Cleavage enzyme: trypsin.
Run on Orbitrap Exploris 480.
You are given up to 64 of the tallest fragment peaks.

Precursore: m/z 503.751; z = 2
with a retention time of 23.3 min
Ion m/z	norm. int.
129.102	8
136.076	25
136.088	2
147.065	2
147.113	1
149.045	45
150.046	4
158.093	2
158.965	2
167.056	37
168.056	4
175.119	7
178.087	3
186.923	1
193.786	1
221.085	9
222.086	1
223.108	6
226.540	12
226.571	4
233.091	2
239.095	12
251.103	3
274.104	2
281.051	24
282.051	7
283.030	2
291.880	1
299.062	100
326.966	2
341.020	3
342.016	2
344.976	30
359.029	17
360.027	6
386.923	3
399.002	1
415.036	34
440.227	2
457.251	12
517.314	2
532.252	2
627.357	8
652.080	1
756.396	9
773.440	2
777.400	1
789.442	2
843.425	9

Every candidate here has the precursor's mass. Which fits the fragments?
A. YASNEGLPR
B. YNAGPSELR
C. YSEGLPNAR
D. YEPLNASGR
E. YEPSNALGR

C.

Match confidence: secure, 99%
Interpreted peaks:
immonium Y: 136.08
y1-NH3: 158.09
y1: 175.12
a2: 223.11
b2-H2O: 233.09
b2: 251.10
y4-NH3: 440.23
y4: 457.25
y6: 627.36
y7: 756.40
y8: 843.43